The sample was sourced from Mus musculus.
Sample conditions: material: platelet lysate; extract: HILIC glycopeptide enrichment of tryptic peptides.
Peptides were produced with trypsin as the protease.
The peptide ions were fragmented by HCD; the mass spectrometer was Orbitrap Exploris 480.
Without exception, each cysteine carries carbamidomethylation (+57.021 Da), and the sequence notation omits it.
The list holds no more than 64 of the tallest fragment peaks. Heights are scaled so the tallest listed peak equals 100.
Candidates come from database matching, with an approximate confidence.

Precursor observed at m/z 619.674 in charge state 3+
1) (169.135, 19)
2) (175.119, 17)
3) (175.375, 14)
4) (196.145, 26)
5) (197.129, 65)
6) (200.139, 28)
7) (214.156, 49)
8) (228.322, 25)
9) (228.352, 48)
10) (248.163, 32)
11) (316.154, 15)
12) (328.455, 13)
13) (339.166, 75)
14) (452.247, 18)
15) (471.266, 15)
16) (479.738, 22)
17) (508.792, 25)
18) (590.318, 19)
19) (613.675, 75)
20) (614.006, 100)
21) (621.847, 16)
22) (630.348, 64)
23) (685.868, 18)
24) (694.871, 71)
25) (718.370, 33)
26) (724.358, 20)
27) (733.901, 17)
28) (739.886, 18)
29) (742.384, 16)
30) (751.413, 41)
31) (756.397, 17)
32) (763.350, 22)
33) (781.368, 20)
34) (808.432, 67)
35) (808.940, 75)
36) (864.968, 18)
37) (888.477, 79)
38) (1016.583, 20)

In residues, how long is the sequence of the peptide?
Peptide length = 17 residues.

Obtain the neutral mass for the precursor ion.
Computed: 1856.000 Da. Method: (m/z − 1.00728) × 3.

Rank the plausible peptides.
QINLEGSVKGIQNDLTK
Certainty: confident, 99%

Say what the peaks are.
parent-NH3^3: 614.01
y8: 888.48
b3-NH3: 339.17
y15^2+i: 808.94
parent-H2O^3: 613.68
y13^2: 694.87
y15^2: 808.43
y12^2: 630.35
a2: 214.16
y14^2: 751.41
y6: 718.37
y2: 248.16
y9^2: 508.79
y9: 1016.58
b7-H2O: 724.36
y5: 590.32
b4-NH3: 452.25
y16^2: 864.97
y13-H2O^2: 685.87
b14-H2O^2: 739.89
b7: 742.38
y12-NH3^2: 621.85

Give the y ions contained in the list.
y2, y5, y6, y8, y9, y12, y13, y14, y15 and y16.

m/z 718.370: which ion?
You are looking at y6 at m/z 718.370, which corresponds to the last 6 residues (QNDLTK), charge 1+.

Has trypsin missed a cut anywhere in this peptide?
Cleavage did not occur after K9; the total is 1.

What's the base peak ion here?
m/z 614.006, ion parent-NH3^3, the whole peptide after loss of ammonia.